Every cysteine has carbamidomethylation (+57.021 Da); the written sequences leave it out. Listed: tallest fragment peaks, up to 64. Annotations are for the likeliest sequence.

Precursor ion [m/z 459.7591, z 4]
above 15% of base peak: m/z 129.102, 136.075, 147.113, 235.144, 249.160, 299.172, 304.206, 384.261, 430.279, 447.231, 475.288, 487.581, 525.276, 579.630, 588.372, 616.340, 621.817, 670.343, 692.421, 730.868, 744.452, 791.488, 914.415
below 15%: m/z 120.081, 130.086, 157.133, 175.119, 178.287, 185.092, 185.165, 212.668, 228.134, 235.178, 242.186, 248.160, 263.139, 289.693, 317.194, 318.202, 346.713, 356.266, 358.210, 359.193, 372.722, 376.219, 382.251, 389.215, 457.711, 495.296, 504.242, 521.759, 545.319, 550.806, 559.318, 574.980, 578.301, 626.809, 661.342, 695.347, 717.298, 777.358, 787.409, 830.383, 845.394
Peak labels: 129.102 y1-H2O; 130.086 y1-NH3; 147.113 y1; 242.186 b2; 356.266 a4; 384.261 b4; 389.215 y4; 447.231 y12^3; 457.711 y8^2; 504.242 y5; 521.759 y9^2; 574.980 y16^3; 578.301 y10^2; 621.817 y11^2; 661.342 y12-H2O^2; 670.343 y12^2; 777.358 y7; 914.415 y8
Possible peptides: {"IKAAIPSIKHCLDNGAK": "secure, 99%"}
Modified residues: only the fixed ones; Calculated mass: 1835.0087 Da; Precursor error: -0.8 ppm; Bond coverage: 12 of 16; From protein: Phosphoglycerate kinase 2 (Pgk2, P09041); Taxon: Mus musculus
Probable co-eluting peptide: VYLACRDVDKGELAAR [z=4] - 175.119 y1; 263.139 b2; 317.194 y3; 430.279 y4; 559.318 y5; 616.340 y6

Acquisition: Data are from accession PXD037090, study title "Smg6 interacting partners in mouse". The sample was taken from Mus musculus. The sample: material: chromatoid body from testis; genotype: control (Smg6 floxed, Ngn3-Cre negative); extract: DDX4 immunoprecipitation (chromatoid body isolation). Cleavage enzyme: trypsin. Spectra from LTQ Orbitrap Elite, fragmentation method HCD.